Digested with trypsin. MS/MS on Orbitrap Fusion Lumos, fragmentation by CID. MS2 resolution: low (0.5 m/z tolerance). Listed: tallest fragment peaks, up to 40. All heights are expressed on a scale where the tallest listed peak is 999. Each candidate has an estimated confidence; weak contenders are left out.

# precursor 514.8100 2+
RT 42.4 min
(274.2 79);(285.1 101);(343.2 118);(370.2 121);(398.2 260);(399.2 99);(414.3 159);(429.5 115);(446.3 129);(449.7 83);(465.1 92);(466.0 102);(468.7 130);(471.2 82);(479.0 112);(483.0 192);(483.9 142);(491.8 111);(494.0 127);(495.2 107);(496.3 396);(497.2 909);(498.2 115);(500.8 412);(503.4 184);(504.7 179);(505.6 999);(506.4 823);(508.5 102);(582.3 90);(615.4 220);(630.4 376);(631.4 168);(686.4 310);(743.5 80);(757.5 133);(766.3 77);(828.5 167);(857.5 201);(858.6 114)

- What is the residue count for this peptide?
  It has 10 residues.

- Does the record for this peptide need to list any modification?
  No, nothing to report.

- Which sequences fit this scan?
  LSAAADLIVR, near certain

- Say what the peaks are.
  {"274.2": "y2", "615.4": "y5", "686.4": "y6", "757.5": "y7", "828.5": "y8", "343.2": "b4", "414.3": "b5", "370.2": "y3-NH3 or y7-H2O++", "505.6": "prec-H2O++"}

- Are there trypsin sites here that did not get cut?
  No site was missed.